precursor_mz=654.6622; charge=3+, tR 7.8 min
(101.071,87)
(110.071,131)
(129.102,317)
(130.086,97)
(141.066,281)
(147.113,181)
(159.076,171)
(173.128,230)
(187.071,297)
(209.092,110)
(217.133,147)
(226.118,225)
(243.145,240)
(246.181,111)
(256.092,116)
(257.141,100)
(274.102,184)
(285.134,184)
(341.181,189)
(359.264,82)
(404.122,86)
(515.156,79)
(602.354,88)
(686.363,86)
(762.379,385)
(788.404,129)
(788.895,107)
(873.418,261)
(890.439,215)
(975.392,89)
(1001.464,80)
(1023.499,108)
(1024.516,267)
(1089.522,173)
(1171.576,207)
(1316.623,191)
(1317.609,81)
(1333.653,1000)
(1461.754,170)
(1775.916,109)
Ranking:
* ADSINKPFAQQC[+57.0215]QDLVK: almost certain
Modifications: carbamidomethylation on C12; Monoisotopic mass: 1960.9677 Da; Precursor mass error: -1.5 ppm; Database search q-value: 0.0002; Precursor neutral mass: 1960.965 Da; Residues whose order the peaks leave open: A1-D2, P7-F8, A9-Q10, Q13-D14
Fragment annotation:
101.071  imm. Q
129.102  y1-H2O
130.086  y1-NH3
147.113  y1
159.076  a2
187.071  b2
243.145  NK internal
246.181  y2
256.092  b3-H2O
274.102  b3
359.264  y3
404.122  C[+57.0215]QD internal
602.354  y5
762.379  y6
788.404  y13^2+
873.418  y7-NH3
890.439  y7
1001.464  y8-NH3
1089.522  y9
1316.623  y11-NH3
1333.653  y11
1461.754  y12
1775.916  y15

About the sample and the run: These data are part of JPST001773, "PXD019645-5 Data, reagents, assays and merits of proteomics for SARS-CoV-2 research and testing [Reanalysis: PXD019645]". Protein digestion was performed with trypsin. The measurements were made on Orbitrap Fusion Lumos.